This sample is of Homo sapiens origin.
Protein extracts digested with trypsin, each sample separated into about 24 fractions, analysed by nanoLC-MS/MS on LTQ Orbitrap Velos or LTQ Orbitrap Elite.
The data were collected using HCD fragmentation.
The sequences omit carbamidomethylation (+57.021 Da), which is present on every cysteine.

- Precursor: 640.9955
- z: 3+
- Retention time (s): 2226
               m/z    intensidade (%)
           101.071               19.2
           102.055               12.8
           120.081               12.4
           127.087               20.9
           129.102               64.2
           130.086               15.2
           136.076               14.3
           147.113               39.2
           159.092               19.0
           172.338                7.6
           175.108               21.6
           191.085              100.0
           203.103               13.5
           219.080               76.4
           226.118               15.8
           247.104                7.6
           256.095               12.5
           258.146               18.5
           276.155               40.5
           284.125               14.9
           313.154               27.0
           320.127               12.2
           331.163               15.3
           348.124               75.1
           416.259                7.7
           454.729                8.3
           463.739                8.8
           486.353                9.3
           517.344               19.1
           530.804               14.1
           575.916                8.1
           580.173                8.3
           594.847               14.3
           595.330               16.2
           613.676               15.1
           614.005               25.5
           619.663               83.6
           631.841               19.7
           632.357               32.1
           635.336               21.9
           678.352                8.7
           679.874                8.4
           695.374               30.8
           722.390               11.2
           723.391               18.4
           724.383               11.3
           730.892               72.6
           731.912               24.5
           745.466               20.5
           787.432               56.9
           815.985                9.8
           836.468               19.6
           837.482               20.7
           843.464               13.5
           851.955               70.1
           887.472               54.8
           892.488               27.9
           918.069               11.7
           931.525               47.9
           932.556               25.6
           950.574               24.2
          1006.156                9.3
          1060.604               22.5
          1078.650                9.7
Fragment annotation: {"y1 +K": 147.11, "y2 +E": 276.16, "y5 +DKI": 632.36, "y7 +WL": 931.53, "y11^2": 695.37, "y12^2 +A": 730.89, "y13^2 +L": 787.43, "y14^2 +E": 851.96, "y15^2 +A": 887.47, "b2 +M[Oxidation]A": 219.08, "b3 +E": 348.12, "y1-18": 129.10, "y1-17": 130.09, "y2-18": 258.15, "b3-64": 284.13, "a2": 191.09, "a3": 320.13, "precursor-64^3": 619.66, "imm(E)": 102.06, "imm(W)": 159.09}
Shortlist:
1) M[Oxidation]AELASNKEWLDKIEK, 99%
Modified residues: oxidation on M1 | Formula: C84H137N21O28S | Error: -0.8 ppm | Intensity explained: 58% | From protein: Spectrin beta chain, non-erythrocytic 1 (SPTBN1, Q01082) | Position in protein: 1320-1335 | Protein's organism: Homo sapiens | Observed mass: 1919.965 Da | Order not shown by the fragments: S6-E9, W10-L11, D12-I14